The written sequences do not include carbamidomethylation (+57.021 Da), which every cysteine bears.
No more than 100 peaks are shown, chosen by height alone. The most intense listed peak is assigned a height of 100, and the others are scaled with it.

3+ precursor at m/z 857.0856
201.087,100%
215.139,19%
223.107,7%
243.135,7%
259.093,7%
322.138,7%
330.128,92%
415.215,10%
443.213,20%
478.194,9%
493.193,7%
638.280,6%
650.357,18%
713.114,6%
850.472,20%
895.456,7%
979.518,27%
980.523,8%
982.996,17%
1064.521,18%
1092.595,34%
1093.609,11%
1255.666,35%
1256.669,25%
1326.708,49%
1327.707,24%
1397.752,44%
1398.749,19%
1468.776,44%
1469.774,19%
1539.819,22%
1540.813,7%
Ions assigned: y5 (650.357) | y7 +SI (850.472) | y8 +E (979.518) | y9 +L (1092.595) | y10 +Y (1255.666) | y11 +A (1326.708) | y12 +A (1397.752) | y13 +A (1468.776) | y14 +A (1539.819) | y16++ +SY (895.456) | b2 +AE (201.087) | b3 +E (330.128) | b4 +I (443.213) | a4 (415.215) | int. EI-CO (215.139) | int. EI (243.135) | int. EE (259.093) | int. SYA (322.138) | y8 13C (980.523) | y10 13C (1256.669) | y11 13C (1327.707) | y12 13C (1398.749) | y13 13C (1469.774) | y14 13C (1540.813)
Call: AEEIYSSSYAAAAYLESINFNKK [0.99]
Modifications: none
Elemental formula: C116H173N27O39
Precursor mass error: -1.3 ppm
Explained intensity: 89%
Backbone bonds with an ion: 13 of 22
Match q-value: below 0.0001

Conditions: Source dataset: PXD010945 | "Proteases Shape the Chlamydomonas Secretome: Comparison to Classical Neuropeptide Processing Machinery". The sample originates from Chlamydomonas reinhardtii. Conditions of this sample: material: soluble secretome of mating gametes; extract: SDS-PAGE gel slice, tryptic digest. Cleavage enzyme: trypsin. Data were collected on Orbitrap Fusion.